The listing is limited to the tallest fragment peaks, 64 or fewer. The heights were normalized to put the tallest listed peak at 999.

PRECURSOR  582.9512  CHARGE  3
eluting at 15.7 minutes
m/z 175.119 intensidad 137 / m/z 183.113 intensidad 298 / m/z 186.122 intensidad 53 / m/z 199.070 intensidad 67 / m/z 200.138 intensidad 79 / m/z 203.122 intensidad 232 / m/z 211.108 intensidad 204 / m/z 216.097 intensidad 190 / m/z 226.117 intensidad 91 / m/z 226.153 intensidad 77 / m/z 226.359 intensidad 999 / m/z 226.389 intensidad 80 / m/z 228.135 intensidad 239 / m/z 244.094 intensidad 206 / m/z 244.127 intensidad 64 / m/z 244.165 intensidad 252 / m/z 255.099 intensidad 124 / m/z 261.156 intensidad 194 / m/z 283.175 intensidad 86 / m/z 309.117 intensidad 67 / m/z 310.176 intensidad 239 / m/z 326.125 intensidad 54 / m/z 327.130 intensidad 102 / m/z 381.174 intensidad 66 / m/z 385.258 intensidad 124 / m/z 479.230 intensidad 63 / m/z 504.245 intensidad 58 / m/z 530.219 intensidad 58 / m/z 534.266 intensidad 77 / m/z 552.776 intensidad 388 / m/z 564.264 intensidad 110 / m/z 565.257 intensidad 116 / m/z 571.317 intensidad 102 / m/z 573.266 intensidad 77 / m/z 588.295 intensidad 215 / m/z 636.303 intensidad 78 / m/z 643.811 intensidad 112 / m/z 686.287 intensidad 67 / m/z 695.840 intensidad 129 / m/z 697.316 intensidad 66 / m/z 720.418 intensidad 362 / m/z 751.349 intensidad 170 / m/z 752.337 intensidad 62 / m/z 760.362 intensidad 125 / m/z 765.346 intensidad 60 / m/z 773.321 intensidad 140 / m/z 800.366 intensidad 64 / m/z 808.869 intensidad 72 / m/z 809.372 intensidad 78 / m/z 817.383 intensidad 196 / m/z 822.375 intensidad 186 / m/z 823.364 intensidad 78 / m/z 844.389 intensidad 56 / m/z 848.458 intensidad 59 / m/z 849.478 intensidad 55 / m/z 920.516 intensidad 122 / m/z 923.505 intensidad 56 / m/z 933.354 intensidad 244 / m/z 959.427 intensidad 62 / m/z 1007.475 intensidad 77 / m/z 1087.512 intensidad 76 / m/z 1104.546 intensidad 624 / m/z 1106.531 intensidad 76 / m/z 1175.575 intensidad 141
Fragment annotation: y2 (261.156); y7 (822.375); y8++ (504.245); y9 (1104.546); y9++ (552.776); y10 (1175.575); y10++ (588.295); y12++ (695.840); y13++ (760.362); y14++ (817.383); b2 (228.135); y2-NH3 (244.127); y9-NH3 (1087.512); y11-NH3++ (643.811); y14-NH3++ (808.869); b2-NH3 (211.108); a2 (200.138); y14-NH3++ isotope (809.372)
Interpretation: LNESQAPK[+57.0215]ADNNFNK
Reliability: 0.90
Not ruled out: none found
Share of listed intensity explained: 34% | Cleavages seen: 8 of 14 | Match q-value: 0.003 | Measured neutral mass: 1745.832 Da | Order not shown by the fragments: S4-Q5, A9-F13, N14-K15

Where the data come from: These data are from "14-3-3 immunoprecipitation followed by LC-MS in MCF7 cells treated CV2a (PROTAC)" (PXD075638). Species: Homo sapiens. Sample details: strain: MCF7; material: cells; extract: pan-14-3-3 immunoprecipitation. Proteolysis: trypsin. For these measurements the instrument was Orbitrap Exploris 480 and fragmentation was done by HCD.